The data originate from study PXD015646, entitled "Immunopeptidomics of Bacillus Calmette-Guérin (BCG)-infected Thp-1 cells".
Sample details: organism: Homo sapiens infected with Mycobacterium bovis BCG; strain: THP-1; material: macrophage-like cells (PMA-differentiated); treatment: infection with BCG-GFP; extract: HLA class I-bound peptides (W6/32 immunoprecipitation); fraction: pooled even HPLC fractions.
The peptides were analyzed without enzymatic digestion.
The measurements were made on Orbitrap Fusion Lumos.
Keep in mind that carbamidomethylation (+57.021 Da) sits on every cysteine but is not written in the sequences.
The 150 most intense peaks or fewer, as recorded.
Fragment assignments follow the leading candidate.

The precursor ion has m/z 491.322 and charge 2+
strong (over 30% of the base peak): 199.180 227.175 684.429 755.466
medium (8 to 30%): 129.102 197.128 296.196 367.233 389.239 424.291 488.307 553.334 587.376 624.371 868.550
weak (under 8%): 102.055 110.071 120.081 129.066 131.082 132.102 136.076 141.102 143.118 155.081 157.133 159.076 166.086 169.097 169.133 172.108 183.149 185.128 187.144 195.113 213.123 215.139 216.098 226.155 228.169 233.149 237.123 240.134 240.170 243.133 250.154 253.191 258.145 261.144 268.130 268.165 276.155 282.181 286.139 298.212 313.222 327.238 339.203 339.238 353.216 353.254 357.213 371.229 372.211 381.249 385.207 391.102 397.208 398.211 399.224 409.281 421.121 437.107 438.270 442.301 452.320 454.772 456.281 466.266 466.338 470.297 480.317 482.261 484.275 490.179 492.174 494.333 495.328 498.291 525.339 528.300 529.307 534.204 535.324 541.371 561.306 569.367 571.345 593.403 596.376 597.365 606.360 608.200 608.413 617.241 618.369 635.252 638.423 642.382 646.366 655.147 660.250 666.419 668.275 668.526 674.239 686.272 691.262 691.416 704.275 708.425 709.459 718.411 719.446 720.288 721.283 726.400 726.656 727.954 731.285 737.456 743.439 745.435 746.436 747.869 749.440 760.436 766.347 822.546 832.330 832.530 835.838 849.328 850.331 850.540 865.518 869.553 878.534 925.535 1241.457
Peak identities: y(1) +I at 132.102, y(2) +E at 261.144, y(3) +K at 389.239, y(4) +V at 488.307, y(5) +V at 587.376, y(6) +P at 684.429, y(7) +A at 755.466, y(8) +L at 868.550, b(2) +IL at 227.175, b(3) +A at 298.212, b(5) +PV at 494.333, b(6) +V at 593.403, b(8) +KE at 850.540, y(2)-18 at 243.133, y(3)-18 at 371.229, y(3)-17 at 372.211, y(4)-18 at 470.297, y(5)-18 at 569.367, y(6)-18 at 666.419, y(7)-18 at 737.456, b(8)-18 at 832.530, a(2) at 199.180, a(5) at 466.338, a(8) at 822.546, AP-28 internal at 141.102, LA-28 internal at 157.133, AP internal at 169.097, PV-28 internal at 169.133, LA internal at 185.128, PV internal at 197.128, VK internal at 228.169, KE-18 internal at 240.134, KE internal at 258.145, APV internal at 268.165, LAP internal at 282.181, PVV internal at 296.196, VVK internal at 327.238, VKE-18 internal at 339.203, VKE internal at 357.213, APVV internal at 367.233, LAPV internal at 381.249, PVVK internal at 424.291, VVKE internal at 456.281, PVVKE internal at 553.334, immonium E at 102.055, y(8)+i at 869.553
Peptide candidates:
#1 ILAPVVKEI (medium)
#2 LLAPVVKEI (very low)
The sequence fits with Ile and with Leu.